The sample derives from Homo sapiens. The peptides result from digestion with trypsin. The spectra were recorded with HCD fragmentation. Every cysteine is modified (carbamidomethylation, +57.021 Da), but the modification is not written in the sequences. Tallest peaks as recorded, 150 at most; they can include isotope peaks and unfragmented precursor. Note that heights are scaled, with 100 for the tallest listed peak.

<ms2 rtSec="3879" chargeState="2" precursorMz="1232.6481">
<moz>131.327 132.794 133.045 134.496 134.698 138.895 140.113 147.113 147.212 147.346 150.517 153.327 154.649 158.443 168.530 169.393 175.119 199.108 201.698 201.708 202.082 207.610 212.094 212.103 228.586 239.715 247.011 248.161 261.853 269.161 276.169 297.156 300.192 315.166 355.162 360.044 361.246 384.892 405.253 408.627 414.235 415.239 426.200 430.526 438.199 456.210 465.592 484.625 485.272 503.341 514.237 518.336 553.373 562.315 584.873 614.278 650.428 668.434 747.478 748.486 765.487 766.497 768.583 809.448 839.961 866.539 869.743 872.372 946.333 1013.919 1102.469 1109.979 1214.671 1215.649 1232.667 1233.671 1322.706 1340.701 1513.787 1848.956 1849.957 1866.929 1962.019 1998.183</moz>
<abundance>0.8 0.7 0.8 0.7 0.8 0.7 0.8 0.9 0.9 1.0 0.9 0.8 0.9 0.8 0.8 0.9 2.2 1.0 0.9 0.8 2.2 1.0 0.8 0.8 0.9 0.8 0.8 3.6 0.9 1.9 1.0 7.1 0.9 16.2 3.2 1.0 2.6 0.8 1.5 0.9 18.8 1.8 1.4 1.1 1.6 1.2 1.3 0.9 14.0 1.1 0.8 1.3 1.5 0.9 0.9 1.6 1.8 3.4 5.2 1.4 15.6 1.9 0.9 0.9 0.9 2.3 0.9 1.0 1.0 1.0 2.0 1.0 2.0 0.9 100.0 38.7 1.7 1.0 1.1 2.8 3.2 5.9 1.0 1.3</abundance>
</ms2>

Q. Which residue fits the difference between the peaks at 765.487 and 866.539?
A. Subtraction gives 101.052, which matches the residue mass of threonine (T) (101.048).

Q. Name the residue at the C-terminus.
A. K, that is, lysine.

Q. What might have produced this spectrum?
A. {"[Carbamyl]-ASLVALPEQTASEEETPPPLLTK": "99%"}

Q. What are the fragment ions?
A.
ion	m/z
y1	147.11
y2	248.16
y3	361.25
y6	668.43
y7	765.49
y8	866.54
y12	1340.70
y17	1866.93
b2	202.08
b3	315.17
b4	414.24
b5	485.27
y5-H2O	553.37
y6-H2O	650.43
y7-H2O	747.48
y18-H2O	1962.02
b3-H2O	297.16
int. TP	199.11
int. SLV	300.19
int. PEQ	355.16
int. PPPL	405.25
int. PEQT	456.21
int. PPPLL	518.34
int. PEQTAS	614.28
b4 M+1	415.24
y7-H2O M+1	748.49
y7 M+1	766.50

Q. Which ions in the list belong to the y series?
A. y1, y2, y3, y6, y7, y8, y12 and y17.

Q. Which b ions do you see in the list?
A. b2, b3, b4 and b5.

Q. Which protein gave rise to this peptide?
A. Apoptotic chromatin condensation inducer in the nucleus (ACIN1, Q9UKV3), residues 399 to 421.